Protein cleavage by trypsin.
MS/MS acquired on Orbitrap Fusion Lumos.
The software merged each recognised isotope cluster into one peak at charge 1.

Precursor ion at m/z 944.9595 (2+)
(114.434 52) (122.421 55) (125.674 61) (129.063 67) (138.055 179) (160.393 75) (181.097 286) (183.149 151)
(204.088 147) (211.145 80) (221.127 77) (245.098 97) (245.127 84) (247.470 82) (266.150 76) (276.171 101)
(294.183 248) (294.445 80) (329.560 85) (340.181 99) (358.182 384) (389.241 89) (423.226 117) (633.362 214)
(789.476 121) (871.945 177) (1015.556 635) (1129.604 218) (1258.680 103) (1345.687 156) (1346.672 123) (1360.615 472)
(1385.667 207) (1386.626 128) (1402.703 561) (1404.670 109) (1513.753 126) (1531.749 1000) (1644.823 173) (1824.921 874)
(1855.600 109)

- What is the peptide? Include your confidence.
  M[Oxidation]PIEGSENPERPFLEK [confident]

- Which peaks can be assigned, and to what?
  b2-CH4SO: 181.097
internal PI-CO: 183.149
internal PI: 211.145
b2: 245.098
b3-CH4SO: 294.183
b3: 358.182
y3: 389.241
b4-CH4SO: 423.226
y5: 633.362
y6: 789.476
y8: 1015.556
y9: 1129.604
y11: 1345.687
y12-NH3: 1385.667
y12: 1402.703
y13-H2O: 1513.753
y13: 1531.749
y14: 1644.823